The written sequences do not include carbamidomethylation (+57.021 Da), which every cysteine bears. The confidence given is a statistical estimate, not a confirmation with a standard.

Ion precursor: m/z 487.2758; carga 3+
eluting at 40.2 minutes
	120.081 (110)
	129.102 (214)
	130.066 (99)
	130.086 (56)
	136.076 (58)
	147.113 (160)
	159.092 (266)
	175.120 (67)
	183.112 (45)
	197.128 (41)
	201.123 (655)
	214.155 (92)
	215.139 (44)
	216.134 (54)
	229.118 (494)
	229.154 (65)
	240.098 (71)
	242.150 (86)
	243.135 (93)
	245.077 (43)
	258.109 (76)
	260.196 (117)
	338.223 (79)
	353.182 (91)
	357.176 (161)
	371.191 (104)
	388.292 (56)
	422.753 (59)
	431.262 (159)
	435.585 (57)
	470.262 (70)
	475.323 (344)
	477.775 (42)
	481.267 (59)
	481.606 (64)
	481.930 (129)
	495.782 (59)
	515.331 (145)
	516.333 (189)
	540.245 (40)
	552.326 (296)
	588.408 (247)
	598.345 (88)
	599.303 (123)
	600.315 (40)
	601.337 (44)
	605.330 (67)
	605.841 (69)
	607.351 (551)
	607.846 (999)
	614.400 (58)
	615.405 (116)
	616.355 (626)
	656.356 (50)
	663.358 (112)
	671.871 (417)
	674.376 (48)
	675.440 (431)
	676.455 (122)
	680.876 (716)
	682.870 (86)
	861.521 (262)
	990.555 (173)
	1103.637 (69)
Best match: VEQLEWSLSKLK (confidence 99%)
Mods: none; Elemental formula: C67H110N16O20; Calculated monoisotopic mass: 1458.8082 Da; Bonds covered: 11 of 11; Observed mass: 1458.806 Da; Order not shown by the fragments: none
Fragment matches: 147.113 y1 +K | 260.196 y2 +L | 388.292 y3 +K | 475.323 y4 +S | 588.408 y5 +L | 675.440 y6 +S | 338.223 y6^2 | 861.521 y7 +W | 431.262 y7^2 | 990.555 y8 +E | 495.782 y8^2 | 1103.637 y9 +L | 552.326 y9^2 | 616.355 y10^2 +Q | 680.876 y11^2 +E | 229.118 b2 +VE | 357.176 b3 +Q | 470.262 b4 +L | 599.303 b5 +E | 129.102 y1-H2O | 130.086 y1-NH3 | 422.753 y7-NH3^2 | 607.351 y10-H2O^2 | 607.846 y10-NH3^2 | 671.871 y11-H2O^2 | 201.123 a2 | 481.606 p-NH3^3 | 214.155 int QL-CO | 215.139 int LE-CO | 216.134 int SK | 240.098 int EQ-H2O | 242.150 int QL | 243.135 int LE | 258.109 int EQ | 353.182 int EQL-H2O | 371.191 int EQL | 159.092 imm(W)

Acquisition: Sample details: run type: standard. Precursors were fragmented using HCD. The sample consists of synthetic peptides.